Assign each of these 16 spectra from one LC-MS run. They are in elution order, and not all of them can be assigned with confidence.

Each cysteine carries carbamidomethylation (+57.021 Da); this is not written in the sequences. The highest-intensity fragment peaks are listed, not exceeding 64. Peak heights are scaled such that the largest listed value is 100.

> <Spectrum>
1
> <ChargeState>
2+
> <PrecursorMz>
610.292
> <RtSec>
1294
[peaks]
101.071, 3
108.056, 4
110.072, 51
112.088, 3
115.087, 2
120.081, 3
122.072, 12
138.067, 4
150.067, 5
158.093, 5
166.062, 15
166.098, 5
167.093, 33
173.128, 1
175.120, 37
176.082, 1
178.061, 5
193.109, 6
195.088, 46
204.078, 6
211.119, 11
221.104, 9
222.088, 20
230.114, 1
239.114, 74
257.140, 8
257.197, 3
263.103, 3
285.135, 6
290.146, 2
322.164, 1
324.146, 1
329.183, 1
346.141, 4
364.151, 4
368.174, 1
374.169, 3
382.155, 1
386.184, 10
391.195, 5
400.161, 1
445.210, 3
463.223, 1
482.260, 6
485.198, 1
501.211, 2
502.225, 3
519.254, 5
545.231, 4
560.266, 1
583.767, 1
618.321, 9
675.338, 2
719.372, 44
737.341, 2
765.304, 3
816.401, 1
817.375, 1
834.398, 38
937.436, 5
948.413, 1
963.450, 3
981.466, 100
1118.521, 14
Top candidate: THFDTVQTDR
Match confidence: 99%
Identified fragments: imm Q (101.071), imm H (110.072), imm R-NH3 (112.088), imm F (120.081), y(1)-NH3 (158.093), y(1) (175.120), a(2) (211.119), b(2)-H2O (221.104), int. QT (230.114), b(2) (239.114), int. HF-CO (257.140), int. FD (263.103), int. HF (285.135), y(2) (290.146), int. TVQ (329.183), int. FDT-H2O (346.141), int. FDT (364.151), b(3)-H2O (368.174), y(3)-NH3 (374.169), b(3) (386.184), y(3) (391.195), int. HFD (400.161), int. FDTV (463.223), b(4) (501.211), y(4)-NH3 (502.225), y(4) (519.254), y(5) (618.321), y(6) (719.372), y(7)-NH3 (817.375), y(7) (834.398), y(8)-H2O (963.450), y(8) (981.466), y(9) (1118.521)

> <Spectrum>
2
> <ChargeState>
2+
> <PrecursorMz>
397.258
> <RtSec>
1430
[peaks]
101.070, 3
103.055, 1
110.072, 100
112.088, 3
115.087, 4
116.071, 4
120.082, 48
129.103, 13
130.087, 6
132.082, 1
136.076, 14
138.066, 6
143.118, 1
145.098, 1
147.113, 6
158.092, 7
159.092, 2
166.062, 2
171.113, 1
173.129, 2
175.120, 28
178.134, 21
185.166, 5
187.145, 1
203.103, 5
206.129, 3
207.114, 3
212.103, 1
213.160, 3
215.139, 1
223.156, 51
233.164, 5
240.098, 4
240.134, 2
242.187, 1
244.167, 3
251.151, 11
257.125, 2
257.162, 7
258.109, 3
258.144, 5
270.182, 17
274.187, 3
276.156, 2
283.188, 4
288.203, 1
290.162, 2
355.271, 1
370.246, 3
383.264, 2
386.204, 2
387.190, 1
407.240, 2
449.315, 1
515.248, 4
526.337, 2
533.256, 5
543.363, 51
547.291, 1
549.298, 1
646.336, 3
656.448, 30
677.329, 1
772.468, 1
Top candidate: HIGVIVR
Match confidence: 98%
Identified fragments: imm H (110.072), imm R-NH3 (112.088), int. IG-CO (143.118), y(1)-NH3 (158.092), int. IG (171.113), y(1) (175.120), int. VI-CO (185.166), int. VI (213.160), a(2) (223.156), b(2) (251.151), y(2)-NH3 (257.162), int. IGV (270.182), y(2) (274.187), b(3)-H2O (290.162), y(3)-NH3 (370.246), int. IGVI (383.264), b(4) (407.240), y(5)-NH3 (526.337), y(5) (543.363), y(6) (656.448)

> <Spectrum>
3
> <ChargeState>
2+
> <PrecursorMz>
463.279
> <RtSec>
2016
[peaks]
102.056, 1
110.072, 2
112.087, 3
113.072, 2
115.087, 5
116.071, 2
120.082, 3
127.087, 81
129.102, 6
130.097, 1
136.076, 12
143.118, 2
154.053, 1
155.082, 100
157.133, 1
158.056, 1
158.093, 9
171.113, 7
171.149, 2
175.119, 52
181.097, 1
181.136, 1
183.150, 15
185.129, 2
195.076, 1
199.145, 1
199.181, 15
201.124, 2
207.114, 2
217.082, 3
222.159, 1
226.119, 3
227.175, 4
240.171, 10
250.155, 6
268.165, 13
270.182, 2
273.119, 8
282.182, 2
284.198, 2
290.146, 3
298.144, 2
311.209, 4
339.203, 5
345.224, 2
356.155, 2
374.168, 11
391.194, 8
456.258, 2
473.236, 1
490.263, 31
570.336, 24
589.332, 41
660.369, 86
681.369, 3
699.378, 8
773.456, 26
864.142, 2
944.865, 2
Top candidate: ILEPQAVR
Match confidence: 90%
Identified fragments: imm E (102.056), imm R-NH3 (112.087), y(1)-NH3 (158.093), y(1) (175.119), a(2) (199.181), b(2) (227.175), y(3) (345.224), y(4)-NH3 (456.258), y(5) (570.336), y(6)-H2O (681.369), y(6) (699.378)
Probably mixed in: GPIAVVTDR, 2+, precursor 464.27. Ions: b(2) (155.082), b(3) (268.165), y(2) (290.146), b(4) (339.203), y(3) (391.194), y(4) (490.263), y(5) (589.332), y(6) (660.369), y(7) (773.456)

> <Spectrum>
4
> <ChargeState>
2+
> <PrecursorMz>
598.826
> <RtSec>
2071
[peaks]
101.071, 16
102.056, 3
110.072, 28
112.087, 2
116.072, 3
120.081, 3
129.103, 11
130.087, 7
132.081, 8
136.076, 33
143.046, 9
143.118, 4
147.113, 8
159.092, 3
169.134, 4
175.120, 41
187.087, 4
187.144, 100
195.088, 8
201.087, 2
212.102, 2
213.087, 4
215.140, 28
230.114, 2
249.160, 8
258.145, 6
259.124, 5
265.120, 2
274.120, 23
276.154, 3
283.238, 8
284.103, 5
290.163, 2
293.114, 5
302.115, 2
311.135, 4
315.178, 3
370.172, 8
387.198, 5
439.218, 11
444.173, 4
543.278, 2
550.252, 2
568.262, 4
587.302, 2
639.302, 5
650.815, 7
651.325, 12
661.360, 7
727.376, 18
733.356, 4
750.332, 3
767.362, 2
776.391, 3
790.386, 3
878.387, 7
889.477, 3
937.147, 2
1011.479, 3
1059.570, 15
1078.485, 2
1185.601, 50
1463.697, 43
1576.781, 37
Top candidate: HGLLDSQLASR
Match confidence: 99%
Identified fragments: imm Q (101.071), imm H (110.072), imm R-NH3 (112.087), y(1) (175.120), b(2) (195.088), b(3)-H2O (290.163), y(3)-H2O (315.178), y(6) (661.360), b(7)-H2O (733.356), y(7) (776.391), y(8) (889.477), y(10) (1059.570)
Probably mixed in: DWQQAEYEK, 2+, precursor 598.77. Ions: y(1) (147.113), y(2) (276.154), b(2) (302.115), y(3) (439.218), y(4) (568.262), y(5) (639.302), y(6) (767.362)

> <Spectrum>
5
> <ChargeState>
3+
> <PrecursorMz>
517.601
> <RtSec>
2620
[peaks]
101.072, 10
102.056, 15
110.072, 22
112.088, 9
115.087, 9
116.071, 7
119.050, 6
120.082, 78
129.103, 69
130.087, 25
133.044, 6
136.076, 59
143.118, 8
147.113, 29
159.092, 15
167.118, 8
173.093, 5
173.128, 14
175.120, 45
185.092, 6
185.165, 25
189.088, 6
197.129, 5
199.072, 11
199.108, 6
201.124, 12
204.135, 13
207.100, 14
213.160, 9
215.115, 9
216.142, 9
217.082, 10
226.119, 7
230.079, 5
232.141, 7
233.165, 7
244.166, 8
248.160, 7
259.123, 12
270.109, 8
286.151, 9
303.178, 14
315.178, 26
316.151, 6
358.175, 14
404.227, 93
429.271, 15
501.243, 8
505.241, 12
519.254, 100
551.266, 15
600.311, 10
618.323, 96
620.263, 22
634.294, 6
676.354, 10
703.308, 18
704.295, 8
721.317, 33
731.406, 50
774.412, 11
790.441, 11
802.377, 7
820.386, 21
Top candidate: KNDFDTVIVDTAGR
Match confidence: 99%
Identified fragments: imm R-NH3 (112.088), imm F (120.082), int. TA (173.093), int. TV-CO (173.128), y(1) (175.120), int. VI-CO (185.165), int. DT-CO (189.088), int. DT-H2O (199.072), int. TV (201.124), int. VI (213.160), y(2)-NH3 (215.115), int. DT (217.082), b(2)-NH3 (226.119), int. ND (230.079), y(2) (232.141), y(3)-NH3 (286.151), y(3) (303.178), int. DTV (316.151), b(3) (358.175), y(4) (404.227), y(5)-H2O (501.243), b(4) (505.241), y(5) (519.254), y(6)-H2O (600.311), y(6) (618.323), b(6)-H2O (703.308), b(6)-NH3 (704.295), b(6) (721.317), y(7) (731.406), b(7)-H2O (802.377), b(7) (820.386)

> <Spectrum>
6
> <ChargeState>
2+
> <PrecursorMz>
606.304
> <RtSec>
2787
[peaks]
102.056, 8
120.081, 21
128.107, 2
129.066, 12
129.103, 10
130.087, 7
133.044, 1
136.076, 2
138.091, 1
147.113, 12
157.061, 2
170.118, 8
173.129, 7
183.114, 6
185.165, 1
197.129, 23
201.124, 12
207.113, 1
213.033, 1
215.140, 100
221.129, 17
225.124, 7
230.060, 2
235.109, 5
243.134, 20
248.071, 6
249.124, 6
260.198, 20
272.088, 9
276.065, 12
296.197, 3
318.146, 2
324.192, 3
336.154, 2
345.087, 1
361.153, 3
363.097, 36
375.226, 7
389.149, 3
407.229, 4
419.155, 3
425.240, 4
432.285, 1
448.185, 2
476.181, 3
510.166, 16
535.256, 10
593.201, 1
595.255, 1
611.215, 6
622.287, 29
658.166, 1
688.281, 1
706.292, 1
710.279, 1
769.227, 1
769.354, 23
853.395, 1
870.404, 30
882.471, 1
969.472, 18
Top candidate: EIVTFSCDIK
Match confidence: 99%
Identified fragments: a(1) (102.056), imm F (120.081), y(1)-H2O (129.103), y(1)-NH3 (130.087), imm C(cam) (133.044), y(1) (147.113), int. VT-CO (173.129), int. VT-H2O (183.114), int. VT (201.124), int. FS-CO (207.113), a(2) (215.140), int. TF-CO (221.129), b(2)-H2O (225.124), int. SC-H2O (230.060), int. FS (235.109), b(2) (243.134), int. SC (248.071), int. TF (249.124), y(2) (260.198), int. CD (276.065), int. TFS-H2O (318.146), b(3)-H2O (324.192), int. TFS (336.154), int. SCD-H2O (345.087), int. SCD (363.097), y(3) (375.226), int. CDI (389.149), b(4)-H2O (425.240), int. SCDI (476.181), int. FSCD (510.166), y(4) (535.256), y(5) (622.287), y(6) (769.354), y(7) (870.404), y(8) (969.472)

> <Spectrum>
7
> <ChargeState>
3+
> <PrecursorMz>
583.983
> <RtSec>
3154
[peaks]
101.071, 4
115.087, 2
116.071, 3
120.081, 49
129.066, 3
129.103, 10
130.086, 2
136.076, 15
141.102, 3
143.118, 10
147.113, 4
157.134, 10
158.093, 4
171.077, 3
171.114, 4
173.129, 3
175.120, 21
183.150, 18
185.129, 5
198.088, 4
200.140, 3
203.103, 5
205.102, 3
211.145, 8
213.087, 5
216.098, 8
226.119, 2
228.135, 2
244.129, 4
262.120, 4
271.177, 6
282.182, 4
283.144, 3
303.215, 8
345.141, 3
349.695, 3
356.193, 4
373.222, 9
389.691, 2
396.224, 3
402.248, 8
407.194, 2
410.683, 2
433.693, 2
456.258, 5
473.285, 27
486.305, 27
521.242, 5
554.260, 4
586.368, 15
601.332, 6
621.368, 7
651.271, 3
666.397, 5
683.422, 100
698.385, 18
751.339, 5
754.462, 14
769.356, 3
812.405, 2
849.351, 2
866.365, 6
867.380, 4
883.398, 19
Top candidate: KDYFNTNIAPLAGGIR
Match confidence: 99%
Identified fragments: int. AG-CO (101.071), imm F (120.081), int. AG (129.066), imm Y (136.076), int. GI-CO (143.118), int. IA-CO (157.134), y(1)-NH3 (158.093), int. GI (171.114), y(1) (175.120), int. PL-CO (183.150), int. IA (185.129), int. NI-CO (200.140), int. PL (211.145), b(2)-H2O (226.119), int. NI (228.135), b(2) (244.129), int. FN (262.120), y(2)-NH3 (271.177), int. IAP (282.182), int. NIAP (396.224), y(4) (402.248), b(3) (407.194), b(7)-NH3++ (433.693), y(5)-NH3 (456.258), y(5) (473.285), b(4) (554.260), y(6) (586.368), y(7)-NH3 (666.397), y(7) (683.422), b(6)-H2O (751.339), y(8) (754.462), b(6) (769.356), b(7)-NH3 (866.365), b(7) (883.398)
Probably mixed in: QSEQFTAFNPDLPTR, 3+, precursor 584.29. Ions: b(2) (216.098), b(3) (345.141), y(3) (373.222), y(4) (486.305), y(5) (601.332), y(6) (698.385)

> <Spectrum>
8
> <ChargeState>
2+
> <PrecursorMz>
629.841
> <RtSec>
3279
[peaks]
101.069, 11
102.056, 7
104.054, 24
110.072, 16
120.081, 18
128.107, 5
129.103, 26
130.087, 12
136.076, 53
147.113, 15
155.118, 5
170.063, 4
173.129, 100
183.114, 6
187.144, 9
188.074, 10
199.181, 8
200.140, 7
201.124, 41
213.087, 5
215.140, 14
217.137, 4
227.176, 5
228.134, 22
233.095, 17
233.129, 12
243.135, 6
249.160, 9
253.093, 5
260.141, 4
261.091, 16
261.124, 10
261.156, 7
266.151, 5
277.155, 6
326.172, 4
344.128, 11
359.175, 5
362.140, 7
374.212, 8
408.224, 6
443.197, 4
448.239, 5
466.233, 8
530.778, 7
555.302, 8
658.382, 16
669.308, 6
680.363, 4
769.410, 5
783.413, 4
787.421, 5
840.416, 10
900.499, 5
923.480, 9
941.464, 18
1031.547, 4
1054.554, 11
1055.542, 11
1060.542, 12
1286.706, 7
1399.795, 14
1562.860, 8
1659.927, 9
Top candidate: LNMLEPIDVSK
Match confidence: 99%
Identified fragments: imm E (102.056), imm M (104.054), y(1)-H2O (129.103), y(1)-NH3 (130.087), y(1) (147.113), a(2) (200.140), b(2) (228.134), b(3) (359.175), y(4) (448.239), y(6) (658.382), y(7)-H2O (769.410), y(7) (787.421), y(8) (900.499), y(9) (1031.547)
Probably mixed in: METVYDNPYILIHDKTISTMK, 4+, precursor 628.82. Ions: b(2) (261.091), b(3) (362.140), y(4) (466.233), y(6) (680.363), y(9) (1060.542), y(12) (1399.795), y(13) (1562.860)

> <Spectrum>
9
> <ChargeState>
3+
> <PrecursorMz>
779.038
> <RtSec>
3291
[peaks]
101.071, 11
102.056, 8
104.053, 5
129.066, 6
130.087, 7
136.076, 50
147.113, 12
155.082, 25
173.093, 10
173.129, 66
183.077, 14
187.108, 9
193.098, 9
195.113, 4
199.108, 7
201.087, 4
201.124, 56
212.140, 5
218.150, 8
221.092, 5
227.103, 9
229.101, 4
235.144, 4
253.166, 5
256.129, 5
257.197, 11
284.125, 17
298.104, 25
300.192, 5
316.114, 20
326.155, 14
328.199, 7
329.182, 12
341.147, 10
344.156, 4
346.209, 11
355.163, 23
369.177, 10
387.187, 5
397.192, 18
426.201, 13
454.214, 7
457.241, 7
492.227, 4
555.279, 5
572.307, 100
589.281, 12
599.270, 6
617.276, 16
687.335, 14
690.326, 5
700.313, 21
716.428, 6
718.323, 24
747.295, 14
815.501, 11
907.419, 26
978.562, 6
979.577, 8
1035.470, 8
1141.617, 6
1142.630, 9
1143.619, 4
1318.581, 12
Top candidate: SIVPPMAGYTPGEGAGYDPEQAK
Match confidence: 90%
Identified fragments: imm Q (101.071), imm E (102.056), imm M (104.053), int. AG (129.066), y(1)-NH3 (130.087), imm Y (136.076), y(1) (147.113), int. PG (155.082), a(2) (173.129), int. GY-CO (193.098), int. PP (195.113), int. TP (199.108), b(2) (201.124), y(2) (218.150), int. GY (221.092), int. PE (227.103), int. PM (229.101), int. TPG (256.129), int. PGE (284.125), b(3) (300.192), int. PPM (326.155), y(3)-H2O (328.199), y(3)-NH3 (329.182), int. PGEG (341.147), y(3) (346.209), int. PEQ (355.163), int. PPMA (397.192), int. PEQA (426.201), y(8)++ (454.214), y(4)-H2O (457.241), y(5)-NH3 (555.279), y(5) (572.307), int. PPMAGY (617.276), y(6) (687.335), y(8) (907.419), y(10) (1035.470), y(13) (1318.581)
Probably mixed in: EADVYYVNTQLLK, 2+, precursor 778.41. Ions: b(2) (201.087), b(3) (316.114), y(6) (716.428), y(7) (815.501), y(8) (978.562)

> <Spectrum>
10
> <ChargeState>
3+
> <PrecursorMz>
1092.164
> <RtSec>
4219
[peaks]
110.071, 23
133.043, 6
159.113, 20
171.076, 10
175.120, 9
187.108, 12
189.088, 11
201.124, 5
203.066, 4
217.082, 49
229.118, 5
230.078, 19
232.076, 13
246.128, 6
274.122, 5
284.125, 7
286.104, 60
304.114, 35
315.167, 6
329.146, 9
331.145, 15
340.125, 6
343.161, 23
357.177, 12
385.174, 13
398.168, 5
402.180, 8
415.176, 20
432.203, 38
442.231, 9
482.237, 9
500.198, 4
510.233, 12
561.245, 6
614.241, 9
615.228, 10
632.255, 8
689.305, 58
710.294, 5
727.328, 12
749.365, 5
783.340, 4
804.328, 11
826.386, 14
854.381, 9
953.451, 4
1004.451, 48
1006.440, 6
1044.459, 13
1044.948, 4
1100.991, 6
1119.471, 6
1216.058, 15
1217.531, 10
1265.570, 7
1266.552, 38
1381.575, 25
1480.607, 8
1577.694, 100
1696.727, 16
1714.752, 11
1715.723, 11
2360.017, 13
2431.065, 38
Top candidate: TDSVNDLVACIGISDHPVDFDSLDQEPCR
Match confidence: 99%
Identified fragments: imm H (110.071), imm C(cam) (133.043), int. SV-CO (159.113), y(1) (175.120), int. SV (187.108), a(2) (189.088), int. IS (201.124), int. DS (203.066), b(2) (217.082), int. DL (229.118), int. ND (230.078), int. AC (232.076), int. CI-CO (246.128), int. CI (274.122), b(3)-H2O (286.104), b(3) (304.114), int. VND (329.146), int. VAC (331.145), int. SDH (340.125), int. NDL (343.161), int. LDQ (357.177), b(4)-H2O (385.174), int. ACIG (402.180), y(3)-NH3 (415.176), y(3) (432.203), int. VNDL (442.231), b(5)-NH3 (500.198), y(4) (561.245), b(6)-H2O (614.241), b(6)-NH3 (615.228), b(6) (632.255), y(5) (689.305), b(7)-H2O (727.328), y(6) (804.328), b(8)-H2O (826.386), y(8) (1004.451), y(17)-H2O++ (1006.440), y(9) (1119.471), y(22)++ (1265.570), y(10) (1266.552), y(11) (1381.575), y(13) (1577.694), y(14)-H2O (1696.727), y(14) (1714.752), y(20) (2360.017), y(21) (2431.065)

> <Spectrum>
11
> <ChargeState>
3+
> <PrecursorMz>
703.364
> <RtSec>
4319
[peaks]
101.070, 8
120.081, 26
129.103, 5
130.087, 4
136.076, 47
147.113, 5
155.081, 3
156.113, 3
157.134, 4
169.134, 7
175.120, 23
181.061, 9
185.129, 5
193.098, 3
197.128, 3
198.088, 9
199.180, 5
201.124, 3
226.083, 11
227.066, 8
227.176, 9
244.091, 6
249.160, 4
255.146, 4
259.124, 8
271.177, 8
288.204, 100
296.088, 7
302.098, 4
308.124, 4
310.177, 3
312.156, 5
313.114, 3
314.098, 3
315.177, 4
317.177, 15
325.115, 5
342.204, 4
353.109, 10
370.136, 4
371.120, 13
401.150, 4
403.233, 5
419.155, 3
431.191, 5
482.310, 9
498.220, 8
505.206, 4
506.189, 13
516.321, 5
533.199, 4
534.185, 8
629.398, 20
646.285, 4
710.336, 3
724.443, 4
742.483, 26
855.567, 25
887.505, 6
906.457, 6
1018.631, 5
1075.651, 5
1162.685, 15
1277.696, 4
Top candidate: LAEYGVNVWGLPVDADVYK
Match confidence: 90%
Identified fragments: y(1)-H2O (129.103), y(1)-NH3 (130.087), imm Y (136.076), y(1) (147.113), a(2) (157.134), b(2) (185.129), y(2) (310.177), y(6) (710.336), y(8) (906.457)
Probably mixed in: QDSGYLILLDIR, 2+, precursor 703.39. Ions: y(1) (175.120), b(2) (244.091), y(2) (288.204), y(3) (403.233), y(5) (629.398), y(6) (742.483), y(7) (855.567), y(8) (1018.631), y(9) (1075.651), y(10) (1162.685)

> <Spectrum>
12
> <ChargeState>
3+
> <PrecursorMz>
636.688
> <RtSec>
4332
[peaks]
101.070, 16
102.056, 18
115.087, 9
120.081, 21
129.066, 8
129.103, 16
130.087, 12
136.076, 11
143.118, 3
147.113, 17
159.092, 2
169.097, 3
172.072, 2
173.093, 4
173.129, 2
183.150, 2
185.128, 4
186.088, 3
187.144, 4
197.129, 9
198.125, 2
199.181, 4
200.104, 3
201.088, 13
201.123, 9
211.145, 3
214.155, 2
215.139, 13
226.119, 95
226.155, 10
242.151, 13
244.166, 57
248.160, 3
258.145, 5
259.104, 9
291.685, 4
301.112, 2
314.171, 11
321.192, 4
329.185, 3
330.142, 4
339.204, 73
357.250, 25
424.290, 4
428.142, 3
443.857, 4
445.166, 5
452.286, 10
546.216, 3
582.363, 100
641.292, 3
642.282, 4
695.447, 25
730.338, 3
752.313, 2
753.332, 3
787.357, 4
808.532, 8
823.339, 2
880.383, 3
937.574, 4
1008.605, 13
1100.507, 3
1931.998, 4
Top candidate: GAISGNADTLAELLPQLPK
Match confidence: 99%
Identified fragments: a(2) (101.070), imm E (102.056), b(2) (129.066), y(1)-H2O (129.103), y(1)-NH3 (130.087), y(1) (147.113), int. GN (172.072), int. AE-CO (173.093), int. IS-CO (173.129), int. LP-CO (183.150), int. AI (185.128), int. NA (186.088), int. TL-CO (187.144), int. TL-H2O (197.129), int. PQ-CO (198.125), int. AE (201.088), int. IS (201.123), int. LP (211.145), a(3) (214.155), int. TL (215.139), int. PQ (226.119), y(2)-H2O (226.155), b(3) (242.151), y(2) (244.166), int. ISG (258.145), int. SGN (259.104), y(5)++ (291.685), int. LAE (314.171), b(4) (329.185), int. SGNA (330.142), int. LPQ (339.204), y(3) (357.250), int. LLPQ (452.286), y(5) (582.363), y(6) (695.447), b(9) (787.357), y(7) (808.532), y(8) (937.574), y(9) (1008.605)

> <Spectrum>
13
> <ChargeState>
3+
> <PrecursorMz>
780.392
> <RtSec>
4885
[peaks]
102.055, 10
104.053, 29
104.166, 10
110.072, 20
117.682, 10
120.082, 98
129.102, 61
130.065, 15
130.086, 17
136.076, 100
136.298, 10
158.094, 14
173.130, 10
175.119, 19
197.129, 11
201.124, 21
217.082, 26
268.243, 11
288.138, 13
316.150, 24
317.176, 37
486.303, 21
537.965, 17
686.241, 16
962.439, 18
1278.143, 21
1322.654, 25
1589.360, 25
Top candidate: TDVLMTWGLFGGAHETHPTLR
Match confidence: 90%
Identified fragments: imm E (102.055), imm M (104.053), imm H (110.072), imm F (120.082), y(1)-NH3 (158.094), y(1) (175.119), b(2) (217.082), b(3) (316.150), y(4) (486.303), y(12) (1322.654)

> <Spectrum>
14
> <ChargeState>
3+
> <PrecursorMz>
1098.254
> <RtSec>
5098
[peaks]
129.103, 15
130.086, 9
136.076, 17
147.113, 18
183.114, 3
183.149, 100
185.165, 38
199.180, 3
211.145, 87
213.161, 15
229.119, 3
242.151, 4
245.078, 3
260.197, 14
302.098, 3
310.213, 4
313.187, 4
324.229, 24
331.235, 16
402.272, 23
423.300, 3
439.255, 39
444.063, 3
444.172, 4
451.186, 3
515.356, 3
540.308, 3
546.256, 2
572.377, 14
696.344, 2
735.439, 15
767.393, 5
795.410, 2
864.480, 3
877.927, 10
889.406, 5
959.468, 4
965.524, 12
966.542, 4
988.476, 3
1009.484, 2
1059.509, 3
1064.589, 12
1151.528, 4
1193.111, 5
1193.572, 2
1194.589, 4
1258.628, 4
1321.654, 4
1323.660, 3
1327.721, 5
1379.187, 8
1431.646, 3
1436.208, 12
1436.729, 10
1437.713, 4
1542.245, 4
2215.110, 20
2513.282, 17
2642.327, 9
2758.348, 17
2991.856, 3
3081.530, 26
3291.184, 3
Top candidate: IVPLLDEGAAVTTSRNDVDYVVTEYGIAALK
Match confidence: 99%
Identified fragments: y(1)-H2O (129.103), y(1)-NH3 (130.086), imm Y (136.076), y(1) (147.113), a(2) (185.165), b(2) (213.161), int. AAV (242.151), y(2) (260.197), int. DEG (302.098), b(3) (310.213), int. GIAA (313.187), int. PLL (324.229), y(3) (331.235), y(4) (402.272), b(4) (423.300), int. PLLD (439.255), int. NDVD (444.172), int. TEYG (451.186), y(5) (515.356), y(6) (572.377), y(7) (735.439), y(8) (864.480), y(9) (965.524), y(10) (1064.589), y(22)++ (1193.111), y(25)++ (1321.654), y(26)++ (1379.187), b(27)-NH3++ (1437.713), y(20) (2215.110), y(24) (2513.282), y(25) (2642.327)

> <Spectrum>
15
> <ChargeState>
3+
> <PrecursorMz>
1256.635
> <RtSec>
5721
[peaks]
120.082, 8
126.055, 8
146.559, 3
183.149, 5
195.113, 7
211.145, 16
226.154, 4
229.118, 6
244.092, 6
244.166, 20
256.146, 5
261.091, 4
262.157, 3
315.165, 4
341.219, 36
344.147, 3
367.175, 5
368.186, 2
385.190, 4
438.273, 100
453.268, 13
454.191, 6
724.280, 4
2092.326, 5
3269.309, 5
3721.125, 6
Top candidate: EMPWTGPNSLVSVQDLDFIVEYDEPLIELPPPK
Match confidence: 60%
Identified fragments: imm F (120.082), int. PL-CO (183.149), int. PP (195.113), int. PL (211.145), y(2)-H2O (226.154), int. DL (229.118), int. QD (244.092), y(2) (244.166), b(2) (261.091), int. NSL (315.165), y(3) (341.219), int. DLD (344.147), int. PWT-H2O (367.175), int. PWT (385.190), y(4) (438.273), int. EPLI (453.268)

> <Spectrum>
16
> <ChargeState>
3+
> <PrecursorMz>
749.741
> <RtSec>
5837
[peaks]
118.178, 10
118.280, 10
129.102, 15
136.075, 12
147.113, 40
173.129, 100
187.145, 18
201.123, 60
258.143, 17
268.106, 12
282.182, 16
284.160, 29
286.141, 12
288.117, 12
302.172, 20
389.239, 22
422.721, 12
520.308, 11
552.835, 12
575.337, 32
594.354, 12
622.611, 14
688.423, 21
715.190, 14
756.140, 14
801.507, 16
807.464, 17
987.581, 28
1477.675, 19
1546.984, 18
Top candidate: SLTISGTEAETAVDAIISVLEK
Match confidence: 90%
Identified fragments: y(1)-H2O (129.102), y(1) (147.113), a(2) (173.129), b(2) (201.123), y(2)-H2O (258.143), b(3)-H2O (284.160), int. AVD (286.141), int. GTE (288.117), b(3) (302.172), y(3) (389.239), y(5) (575.337), y(6) (688.423), y(7) (801.507)

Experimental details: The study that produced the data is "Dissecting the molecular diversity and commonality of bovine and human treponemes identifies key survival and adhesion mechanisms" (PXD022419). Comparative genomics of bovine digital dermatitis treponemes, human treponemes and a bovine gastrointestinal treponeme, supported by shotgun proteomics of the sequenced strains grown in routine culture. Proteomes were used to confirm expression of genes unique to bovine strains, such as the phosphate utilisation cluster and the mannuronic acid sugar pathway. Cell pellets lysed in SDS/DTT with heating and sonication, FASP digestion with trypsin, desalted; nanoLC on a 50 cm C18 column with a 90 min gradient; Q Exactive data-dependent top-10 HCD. Recorded for this sample: material: cell pellet. The enzyme used for digestion was trypsin. MS/MS acquired on Q Exactive.